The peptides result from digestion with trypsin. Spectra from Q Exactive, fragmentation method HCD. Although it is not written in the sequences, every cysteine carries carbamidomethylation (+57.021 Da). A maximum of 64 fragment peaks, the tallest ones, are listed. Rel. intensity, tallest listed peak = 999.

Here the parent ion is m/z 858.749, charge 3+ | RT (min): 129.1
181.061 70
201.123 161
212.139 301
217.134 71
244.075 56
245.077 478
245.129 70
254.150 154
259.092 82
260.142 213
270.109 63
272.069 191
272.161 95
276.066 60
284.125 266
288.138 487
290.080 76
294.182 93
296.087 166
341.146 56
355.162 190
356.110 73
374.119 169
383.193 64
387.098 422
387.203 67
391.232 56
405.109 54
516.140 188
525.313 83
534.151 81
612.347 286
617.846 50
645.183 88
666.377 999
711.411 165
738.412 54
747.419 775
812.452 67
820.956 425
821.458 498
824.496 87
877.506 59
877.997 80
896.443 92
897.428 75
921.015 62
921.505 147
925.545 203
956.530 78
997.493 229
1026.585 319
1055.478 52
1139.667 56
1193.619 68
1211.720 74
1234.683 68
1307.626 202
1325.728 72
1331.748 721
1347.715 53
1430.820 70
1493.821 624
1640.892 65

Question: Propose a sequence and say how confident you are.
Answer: ECDEEASIFPADALTTLVSHQLK
Chance of being right: 99%

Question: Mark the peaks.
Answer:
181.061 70 unassigned
201.123 161 unassigned
212.139 301 unassigned
217.134 71 unassigned
244.075 56 unassigned
245.077 478 unassigned
245.129 70 unassigned
254.150 154 int(ASI-H2O)
259.092 82 unassigned
260.142 213 unassigned
270.109 63 unassigned
272.069 191 b2-H2O
272.161 95 int(ASI)
276.066 60 unassigned
284.125 266 int(PAD)
288.138 487 unassigned
290.080 76 b2
294.182 93 unassigned
296.087 166 unassigned
341.146 56 unassigned
355.162 190 int(PADA)
356.110 73 int(DEE-H2O)
374.119 169 int(DEE)
383.193 64 unassigned
387.098 422 b3-H2O
387.203 67 unassigned
391.232 56 unassigned
405.109 54 b3
516.140 188 b4-H2O
525.313 83 y4
534.151 81 b4
612.347 286 y5
617.846 50 unassigned
645.183 88 b5-H2O
666.377 999 unassigned
711.411 165 y6
738.412 54 y14-H2O++
747.419 775 y14++
812.452 67 y15-NH3++
820.956 425 y15++
821.458 498 y15++ M+1
824.496 87 y7
877.506 59 y16++
877.997 80 unassigned
896.443 92 unassigned
897.428 75 unassigned
921.015 62 y17++
921.505 147 unassigned
925.545 203 y8
956.530 78 y18++
997.493 229 unassigned
1026.585 319 y9
1055.478 52 unassigned
1139.667 56 y10
1193.619 68 unassigned
1211.720 74 unassigned
1234.683 68 unassigned
1307.626 202 unassigned
1325.728 72 y12
1331.748 721 unassigned
1347.715 53 unassigned
1430.820 70 unassigned
1493.821 624 y14
1640.892 65 y15

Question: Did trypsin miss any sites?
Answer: None.

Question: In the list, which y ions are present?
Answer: y4, y5, y6, y7, y8, y9, y10, y12, y14, y15, y16, y17 and y18.